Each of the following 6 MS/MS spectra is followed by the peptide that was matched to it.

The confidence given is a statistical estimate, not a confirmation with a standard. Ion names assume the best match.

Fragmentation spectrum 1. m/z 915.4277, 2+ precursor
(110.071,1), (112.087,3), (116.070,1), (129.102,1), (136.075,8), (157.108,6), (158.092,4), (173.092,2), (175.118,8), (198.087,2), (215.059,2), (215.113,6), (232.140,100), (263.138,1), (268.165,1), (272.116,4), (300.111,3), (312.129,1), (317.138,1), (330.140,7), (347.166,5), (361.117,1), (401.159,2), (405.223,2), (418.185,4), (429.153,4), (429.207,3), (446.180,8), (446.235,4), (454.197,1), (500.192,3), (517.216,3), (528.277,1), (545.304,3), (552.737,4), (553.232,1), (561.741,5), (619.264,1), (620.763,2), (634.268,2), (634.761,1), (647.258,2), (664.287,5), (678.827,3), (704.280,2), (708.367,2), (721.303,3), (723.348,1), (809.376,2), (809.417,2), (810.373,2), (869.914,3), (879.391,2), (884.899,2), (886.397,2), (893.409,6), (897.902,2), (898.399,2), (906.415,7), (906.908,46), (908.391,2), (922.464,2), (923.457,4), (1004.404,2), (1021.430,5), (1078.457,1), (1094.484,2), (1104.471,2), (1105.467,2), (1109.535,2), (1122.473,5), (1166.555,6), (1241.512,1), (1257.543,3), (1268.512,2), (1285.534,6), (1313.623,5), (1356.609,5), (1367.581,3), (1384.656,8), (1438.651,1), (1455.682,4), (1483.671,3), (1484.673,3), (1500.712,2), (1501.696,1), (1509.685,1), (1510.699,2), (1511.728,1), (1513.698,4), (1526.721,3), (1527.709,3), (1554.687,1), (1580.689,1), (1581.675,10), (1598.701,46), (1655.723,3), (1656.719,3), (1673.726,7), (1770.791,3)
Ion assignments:
| m/z | ion |
|---|---|
| 175.118 | y1 +R |
| 232.140 | y2 +G |
| 347.166 | y3 +D |
| 446.235 | y4 +V |
| 545.304 | y5 +V |
| 708.367 | y6 +Y |
| 809.417 | y7 +T |
| 923.457 | y8 +N |
| 1109.535 | y9 +W |
| 1166.555 | y10 +G |
| 1313.623 | y11 +F |
| 1384.656 | y12 +A |
| 1513.698 | y13 +E |
| 1673.726 | y14 +C(+57.02) |
| 317.138 | b2 +RC(+57.02) |
| 446.180 | b3 +E |
| 517.216 | b4 +A |
| 664.287 | b5 +F |
| 721.303 | b6 +G |
| 454.197 | b7^2+ +W |
| 1021.430 | b8 +N |
| 1122.473 | b9 +T |
| 561.741 | b9^2+ |
| 1285.534 | b10 +Y |
| 1483.671 | b12 +VV |
| 1598.701 | b13 +D |
| 1655.723 | b14 +G |
| 157.108 | y1-H2O |
| 158.092 | y1-NH3 |
| 215.113 | y2-NH3 |
| 330.140 | y3-NH3 |
| 429.207 | y4-NH3 |
| 528.277 | y5-NH3 |
| 1656.719 | y14-NH3 |
| 300.111 | b2-NH3 |
| 429.153 | b3-NH3 |
| 500.192 | b4-NH3 |
| 647.258 | b5-NH3 |
| 704.280 | b6-NH3 |
| 1004.404 | b8-NH3 |
| 1104.471 | b9-H2O |
| 552.737 | b9-H2O^2+ |
| 553.232 | b9-NH3^2+ |
| 1268.512 | b10-NH3 |
| 634.268 | b10-H2O^2+ |
| 634.761 | b10-NH3^2+ |
| 1367.581 | b11-NH3 |
| 1580.689 | b13-H2O |
| 1581.675 | b13-NH3 |
| 418.185 | a3 |
| 1094.484 | a9 |
| 1257.543 | a10 |
| 1455.682 | a12 |
| 906.415 | precursor-H2O^2+ |
| 906.908 | precursor-NH3^2+ |
| 263.138 | internal YV |
| 361.117 | internal C(+57.02)EA |
| 112.087 | Imm-R-NH3 |
| 136.075 | Imm-Y |
| 1105.467 | b9-H2O isotope |
| 1484.673 | b12 isotope |
Best match: RC(+57.02)EAFGWNTYVVDGR
Match probability: 99%
Formula: C80H116N24O24S | Bonds covered: 14 of 14 | Protein match: Transketolase-like protein 1 (TKTL1, P51854) | Precursor neutral mass: 1828.841 Da

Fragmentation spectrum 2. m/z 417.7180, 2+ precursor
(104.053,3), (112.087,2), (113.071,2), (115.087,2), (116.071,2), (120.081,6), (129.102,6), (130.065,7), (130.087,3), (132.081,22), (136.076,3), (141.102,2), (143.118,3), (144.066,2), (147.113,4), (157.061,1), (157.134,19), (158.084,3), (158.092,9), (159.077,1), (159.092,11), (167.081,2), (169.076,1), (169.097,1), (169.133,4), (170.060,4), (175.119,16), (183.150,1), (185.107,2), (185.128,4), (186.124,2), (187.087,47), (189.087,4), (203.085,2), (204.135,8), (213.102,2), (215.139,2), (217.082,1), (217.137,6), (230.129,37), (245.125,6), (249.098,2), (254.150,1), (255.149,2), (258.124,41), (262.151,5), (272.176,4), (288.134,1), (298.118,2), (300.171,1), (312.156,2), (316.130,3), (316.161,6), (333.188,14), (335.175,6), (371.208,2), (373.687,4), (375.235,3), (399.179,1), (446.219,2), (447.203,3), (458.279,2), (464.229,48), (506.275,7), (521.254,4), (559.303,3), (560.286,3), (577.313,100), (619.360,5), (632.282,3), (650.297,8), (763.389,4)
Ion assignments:
| m/z | ion |
|---|---|
| 175.119 | y1 +R |
| 262.151 | y2 +S |
| 333.188 | y3 +A |
| 464.229 | y4 +M |
| 577.313 | y5 +L |
| 763.389 | y6 +W |
| 258.124 | b2 +AW |
| 371.208 | b3 +L |
| 158.092 | y1-NH3 |
| 245.125 | y2-NH3 |
| 316.161 | y3-NH3 |
| 446.219 | y4-H2O |
| 447.203 | y4-NH3 |
| 559.303 | y5-H2O |
| 560.286 | y5-NH3 |
| 373.687 | y6-NH3^2+ |
| 230.129 | a2 |
| 159.077 | internal AS |
| 203.085 | internal MA |
| 272.176 | internal WL-CO |
| 300.171 | internal WL |
| 104.053 | Imm-M |
| 112.087 | Imm-R-NH3 |
| 159.092 | Imm-W |
Best match: AWLMASR
Match probability: 99%
Formula: C37H59N11O9S | Bonds covered: 6 of 6 | Protein match: Protein Z-dependent protease inhibitor (SERPINA10, Q9UK55) | Precursor neutral mass: 833.421 Da

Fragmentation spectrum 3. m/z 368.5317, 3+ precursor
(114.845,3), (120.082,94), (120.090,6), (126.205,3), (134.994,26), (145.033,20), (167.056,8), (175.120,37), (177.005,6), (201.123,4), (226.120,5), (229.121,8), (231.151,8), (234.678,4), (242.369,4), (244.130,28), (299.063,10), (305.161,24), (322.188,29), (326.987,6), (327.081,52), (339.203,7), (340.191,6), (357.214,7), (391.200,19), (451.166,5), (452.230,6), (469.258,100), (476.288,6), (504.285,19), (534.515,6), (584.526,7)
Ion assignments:
| m/z | ion |
|---|---|
| 175.120 | y1 +R |
| 322.188 | y2 +F |
| 469.258 | y3 +F |
| 244.130 | b2 +KD |
| 357.214 | b3 +L |
| 504.285 | b4 +F |
| 305.161 | y2-NH3 |
| 452.230 | y3-NH3 |
| 226.120 | b2-H2O |
| 339.203 | b3-H2O |
| 340.191 | b3-NH3 |
| 476.288 | a4 |
| 201.123 | internal DL-CO |
| 229.121 | internal DL |
| 120.082 | Imm-F |
Best match: KDLFMFFR
Match probability: 99%
Formula: C54H78N12O11S | Bonds covered: 6 of 7 | Protein match: Centromere protein P (CENPP, Q6IPU0) | Precursor neutral mass: 1102.573 Da

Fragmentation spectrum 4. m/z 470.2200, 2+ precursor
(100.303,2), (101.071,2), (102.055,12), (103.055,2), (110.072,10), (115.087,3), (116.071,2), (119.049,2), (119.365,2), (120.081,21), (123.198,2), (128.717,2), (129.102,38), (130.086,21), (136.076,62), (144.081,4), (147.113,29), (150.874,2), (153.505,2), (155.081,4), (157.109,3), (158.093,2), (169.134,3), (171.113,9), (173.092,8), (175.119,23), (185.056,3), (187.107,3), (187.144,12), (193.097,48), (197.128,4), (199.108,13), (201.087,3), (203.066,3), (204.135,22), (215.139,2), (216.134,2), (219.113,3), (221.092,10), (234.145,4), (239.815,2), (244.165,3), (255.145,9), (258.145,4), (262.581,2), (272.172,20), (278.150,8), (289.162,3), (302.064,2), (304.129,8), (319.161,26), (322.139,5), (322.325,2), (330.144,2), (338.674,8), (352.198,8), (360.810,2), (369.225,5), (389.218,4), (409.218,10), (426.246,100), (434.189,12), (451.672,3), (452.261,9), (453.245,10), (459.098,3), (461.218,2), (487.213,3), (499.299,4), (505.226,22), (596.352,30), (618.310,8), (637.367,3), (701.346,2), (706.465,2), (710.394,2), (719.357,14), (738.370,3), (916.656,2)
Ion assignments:
| m/z | ion |
|---|---|
| 147.113 | y1 +K |
| 204.135 | y2 +G |
| 319.161 | y3 +N(+0.98) |
| 434.189 | y4 +D |
| 505.226 | y5 +A |
| 618.310 | y6 +L |
| 719.357 | y7 +T |
| 221.092 | b2 +GY |
| 322.139 | b3 +T |
| 129.102 | y1-H2O |
| 130.086 | y1-NH3 |
| 187.107 | y2-NH3 |
| 487.213 | y5-H2O |
| 701.346 | y7-H2O |
| 304.129 | b3-H2O |
| 193.097 | a2 |
| 461.218 | precursor-H2O^2+ |
| 136.076 | Imm-Y |
Best match: GYTLADN(+0.98)GK
Match probability: 90%
Formula: C40H62N10O16 | Bonds covered: 7 of 8 | Protein match: Coagulation factor X (F10, P00742) | Precursor neutral mass: 938.425 Da

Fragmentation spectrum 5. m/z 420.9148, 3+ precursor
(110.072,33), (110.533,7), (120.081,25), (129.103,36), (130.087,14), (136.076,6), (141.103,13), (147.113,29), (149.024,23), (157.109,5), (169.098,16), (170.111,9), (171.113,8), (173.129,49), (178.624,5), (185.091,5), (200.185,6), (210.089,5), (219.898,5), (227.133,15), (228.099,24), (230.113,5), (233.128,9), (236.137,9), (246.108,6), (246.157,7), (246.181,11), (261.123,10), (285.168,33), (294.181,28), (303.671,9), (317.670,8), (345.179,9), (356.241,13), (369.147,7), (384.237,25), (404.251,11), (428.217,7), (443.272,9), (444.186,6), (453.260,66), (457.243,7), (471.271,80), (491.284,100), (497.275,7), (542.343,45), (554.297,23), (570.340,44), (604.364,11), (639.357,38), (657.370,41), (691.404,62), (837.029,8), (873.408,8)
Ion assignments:
| m/z | ion |
|---|---|
| 147.113 | y1 +K |
| 246.181 | y2 +V |
| 404.251 | y4 +SA |
| 491.284 | y5 +S |
| 604.364 | y6 +I |
| 691.404 | y7 +S |
| 285.168 | b2 +RQ |
| 384.237 | b3 +V |
| 471.271 | b4 +S |
| 236.137 | b4^2+ |
| 570.340 | b5 +V |
| 657.370 | b6 +S |
| 129.103 | y1-H2O |
| 130.087 | y1-NH3 |
| 453.260 | b4-H2O |
| 227.133 | b4-H2O^2+ |
| 639.357 | b6-H2O |
| 356.241 | a3 |
| 443.272 | a4 |
| 542.343 | a5 |
| 171.113 | internal AV |
| 228.099 | internal SSA-H2O |
| 246.108 | internal SSA |
| 345.179 | internal SSAV |
Best match: RQVSVSISSAVK
Match probability: 99%
Formula: C53H97N17O18 | Bonds covered: 9 of 11 | Protein match: G-protein coupled receptor 183 (GPR183, P32249) | Precursor neutral mass: 1259.723 Da

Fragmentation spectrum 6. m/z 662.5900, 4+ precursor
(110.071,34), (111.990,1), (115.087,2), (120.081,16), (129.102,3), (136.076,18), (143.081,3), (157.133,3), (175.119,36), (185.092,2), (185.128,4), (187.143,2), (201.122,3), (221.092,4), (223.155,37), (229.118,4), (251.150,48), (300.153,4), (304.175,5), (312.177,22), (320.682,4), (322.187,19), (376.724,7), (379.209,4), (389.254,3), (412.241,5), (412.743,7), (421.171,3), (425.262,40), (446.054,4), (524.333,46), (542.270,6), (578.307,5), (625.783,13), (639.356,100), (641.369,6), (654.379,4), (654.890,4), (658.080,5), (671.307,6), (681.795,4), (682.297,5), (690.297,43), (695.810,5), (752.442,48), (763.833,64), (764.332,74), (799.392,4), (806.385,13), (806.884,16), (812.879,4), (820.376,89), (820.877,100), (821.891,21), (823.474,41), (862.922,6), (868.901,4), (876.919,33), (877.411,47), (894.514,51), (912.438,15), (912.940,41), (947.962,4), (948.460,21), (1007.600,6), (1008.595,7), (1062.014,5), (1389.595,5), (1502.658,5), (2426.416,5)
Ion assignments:
| m/z | ion |
|---|---|
| 175.119 | y1 +R |
| 312.177 | y2 +H |
| 425.262 | y3 +L |
| 524.333 | y4 +V |
| 639.356 | y5 +D |
| 752.442 | y6 +L |
| 376.724 | y6^2+ |
| 823.474 | y7 +A |
| 412.241 | y7^2+ |
| 894.514 | y8 +A |
| 1007.600 | y9 +I |
| 799.392 | y21^3+ |
| 251.150 | b2 +HL |
| 322.187 | b3 +A |
| 379.209 | b4 +G |
| 542.270 | b5 +Y |
| 671.307 | b6 +E |
| 625.783 | b11^2+ |
| 690.297 | b12^2+ +E |
| 763.833 | b13^2+ +F |
| 820.376 | b14^2+ +L |
| 876.919 | b15^2+ +I |
| 912.438 | b16^2+ +A |
| 947.962 | b17^2+ +A |
| 1062.014 | b19^2+ +LD |
| 304.175 | b3-H2O |
| 681.795 | b12-NH3^2+ |
| 223.155 | a2 |
| 658.080 | precursor-NH3^4+ |
| 115.087 | internal AA-CO |
| 143.081 | internal AA |
| 157.133 | internal LA-CO |
| 185.128 | internal LA |
| 201.122 | internal LD-CO |
| 221.092 | internal GY |
| 229.118 | internal LD |
| 300.153 | internal ALD |
| 421.171 | internal YEQ |
| 110.071 | Imm-H |
| 120.081 | Imm-F |
| 136.076 | Imm-Y |
| 412.743 | y7^2+ isotope |
| 682.297 | b12-NH3^2+ isotope |
| 764.332 | b13^2+ isotope |
| 820.877 | b14^2+ isotope |
| 912.940 | b16^2+ isotope |
| 948.460 | b17^2+ isotope |
| 1008.595 | y9 isotope |
Best match: HLAGYEQQDAHEFLIAALDVLHR at M+1
Match probability: 90%
Formula: C119H180N34O35 | Bonds covered: 17 of 22 | Protein match: Ubiquitin carboxyl-terminal hydrolase 22 (USP22, Q9UPT9) | Precursor neutral mass: 2646.331 Da (M+1 peak)

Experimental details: This sample is of Homo sapiens origin. Digest: trypsin. Which fragmentation method? HCD.